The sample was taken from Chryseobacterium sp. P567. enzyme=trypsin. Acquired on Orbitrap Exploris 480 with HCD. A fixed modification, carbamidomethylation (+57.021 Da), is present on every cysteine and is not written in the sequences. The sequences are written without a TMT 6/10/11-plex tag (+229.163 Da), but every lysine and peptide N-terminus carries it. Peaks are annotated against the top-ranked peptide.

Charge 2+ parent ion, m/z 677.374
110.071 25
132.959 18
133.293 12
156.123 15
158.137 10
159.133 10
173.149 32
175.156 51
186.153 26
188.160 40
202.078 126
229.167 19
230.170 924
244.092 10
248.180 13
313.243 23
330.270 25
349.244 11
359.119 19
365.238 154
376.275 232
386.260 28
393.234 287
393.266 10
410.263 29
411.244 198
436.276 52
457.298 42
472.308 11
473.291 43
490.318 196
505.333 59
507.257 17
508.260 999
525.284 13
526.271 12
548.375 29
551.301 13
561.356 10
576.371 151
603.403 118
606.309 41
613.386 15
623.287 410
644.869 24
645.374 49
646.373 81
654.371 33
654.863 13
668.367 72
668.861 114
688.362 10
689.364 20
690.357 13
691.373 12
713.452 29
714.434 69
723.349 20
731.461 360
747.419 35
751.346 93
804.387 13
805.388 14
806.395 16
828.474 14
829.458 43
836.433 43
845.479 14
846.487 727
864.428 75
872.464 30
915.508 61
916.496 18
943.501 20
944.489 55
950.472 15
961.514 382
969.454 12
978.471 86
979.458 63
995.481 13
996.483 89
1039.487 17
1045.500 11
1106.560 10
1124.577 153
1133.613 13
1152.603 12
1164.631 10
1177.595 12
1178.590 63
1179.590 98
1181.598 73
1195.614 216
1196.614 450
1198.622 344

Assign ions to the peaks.
  230.170 cleaved tag
  244.092 internal DQ
  359.119 internal N[Deamidated]DQ
  365.238 a1+
  376.275 y1+
  393.234 b1+
  472.308 y2-H2O+
  473.291 y2-NH3+
  490.318 y2+
  508.260 b2+
  603.403 y3+
  623.287 b3+
  668.367 precursor-H2O++
  668.861 precursor-NH3++
  713.452 y4-H2O+
  714.434 y4-NH3+
  723.349 a4+
  731.461 y4+
  751.346 b4+
  828.474 y5-H2O+
  829.458 y5-NH3+
  836.433 a5+
  846.487 y5+
  864.428 b5+
  943.501 y6-H2O+
  944.489 y6-NH3+
  950.472 a6+
  961.514 y6+
  978.471 b6+

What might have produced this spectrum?
YN[Deamidated]DQLNK (0.99)

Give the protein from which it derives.
Gliding motility protein GldL (AOB46_15490, A0A0N0ZU45, Chryseobacterium indologenes), residues 155 to 161; the same sequence is also encoded elsewhere (other genes: 1).

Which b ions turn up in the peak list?
b1, b2, b3, b4, b5 and b6.